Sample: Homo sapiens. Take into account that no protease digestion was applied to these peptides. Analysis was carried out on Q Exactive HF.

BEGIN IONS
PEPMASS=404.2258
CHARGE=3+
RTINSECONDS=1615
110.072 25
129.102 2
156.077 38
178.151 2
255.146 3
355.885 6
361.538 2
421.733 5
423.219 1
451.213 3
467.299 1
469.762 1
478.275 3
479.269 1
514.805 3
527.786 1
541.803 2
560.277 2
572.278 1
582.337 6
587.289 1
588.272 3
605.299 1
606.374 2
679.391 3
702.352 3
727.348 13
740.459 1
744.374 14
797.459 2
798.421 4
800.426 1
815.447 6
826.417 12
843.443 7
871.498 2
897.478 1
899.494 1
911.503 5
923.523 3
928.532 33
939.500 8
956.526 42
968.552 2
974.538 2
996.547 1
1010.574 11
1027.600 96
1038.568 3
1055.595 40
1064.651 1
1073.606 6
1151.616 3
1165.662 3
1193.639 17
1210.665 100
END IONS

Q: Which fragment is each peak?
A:
* 110.072 = immonium H
* 156.077 = y1
* 255.146 = y2
* 423.219 = a3
* 451.213 = b3
* 467.299 = y4
* 469.762 = b7-H2O++
* 527.786 = y8++
* 560.277 = a4
* 588.272 = b4
* 606.374 = y5-NH3
* 727.348 = b5-NH3
* 744.374 = b5
* 815.447 = a6
* 826.417 = b6-NH3
* 843.443 = b6
* 923.523 = y7
* 928.532 = a7
* 939.500 = b7-NH3
* 956.526 = b7
* 1027.600 = a8
* 1038.568 = b8-NH3
* 1055.595 = b8
* 1210.665 = p

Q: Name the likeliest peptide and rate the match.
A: RMYHRVLVH (prob. 0.99)